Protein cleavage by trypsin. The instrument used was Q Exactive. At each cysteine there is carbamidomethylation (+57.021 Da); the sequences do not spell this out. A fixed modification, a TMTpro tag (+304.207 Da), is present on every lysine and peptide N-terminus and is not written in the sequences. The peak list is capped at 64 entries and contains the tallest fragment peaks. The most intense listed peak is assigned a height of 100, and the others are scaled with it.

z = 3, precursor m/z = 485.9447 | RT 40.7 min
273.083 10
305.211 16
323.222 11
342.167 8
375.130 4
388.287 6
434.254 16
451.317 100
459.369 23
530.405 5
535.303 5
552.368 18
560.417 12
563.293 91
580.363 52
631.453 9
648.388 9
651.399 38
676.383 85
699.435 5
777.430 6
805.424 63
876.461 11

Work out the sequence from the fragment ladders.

The precursor m/z of 485.9447 at charge 3+ translates to a neutral mass of 1454.812 Da.

With water plus a proton (19.018) as the starting point, the y ladder from the C-terminus reads:
y1 451.317: +432.299 = K(+304.21)
y2 580.363: +129.046 = E
y3 651.399: +71.036 = A
MH+ exceeds the last y ion by 804.42, corresponding to a stretch that the mass alone does not identify

b ladder, read from the N-terminal end, beginning with a proton (1.007):
b1 434.254: +433.247 = E with the terminal +304.21
b2 563.293: +129.039 = E
b3 676.383: +113.090 = L/I
b4 805.424: +129.041 = E
b5 876.461: +71.037 = A
Step from the last b ion to MH+ less water: 561.35 = a gap that could be E + K(+304.21)

Peptide match EELEAEK; calc. mass 1454.811 Da. These steps cannot tell L from I.

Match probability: 98%
Assignments: 451.32 y1 | 580.36 y2 | 651.40 y3 | 434.25 b1 | 563.29 b2 | 676.38 b3 | 805.42 b4 | 876.46 b5 | 535.30 a2 | 648.39 a3 | 777.43 a4 | 305.21 tag ion